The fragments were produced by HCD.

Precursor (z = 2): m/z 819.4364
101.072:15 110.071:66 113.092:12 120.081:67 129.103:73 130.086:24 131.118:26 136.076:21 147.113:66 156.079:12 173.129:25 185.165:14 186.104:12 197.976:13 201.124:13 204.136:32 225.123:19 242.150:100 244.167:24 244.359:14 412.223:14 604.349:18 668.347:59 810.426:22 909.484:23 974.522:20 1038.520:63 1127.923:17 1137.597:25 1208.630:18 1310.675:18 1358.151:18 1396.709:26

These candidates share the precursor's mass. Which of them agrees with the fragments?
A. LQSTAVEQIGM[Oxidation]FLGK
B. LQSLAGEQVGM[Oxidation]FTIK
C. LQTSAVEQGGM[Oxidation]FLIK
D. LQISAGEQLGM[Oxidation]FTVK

Best fit: A

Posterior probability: 0.99
Labelled peaks:
imm(Q) 101.07
imm(F) 120.08
y1-H2O 129.10
y1-NH3 130.09
y1 147.11
y2 204.14
b2-NH3 225.12
b2 242.15
b4-H2O 412.22
y6-CH4SO 604.35
y6 668.35
p-H2O^2 810.43
y8 909.48
y9 1038.52
y10 1137.60
y11 1208.63
y13 1396.71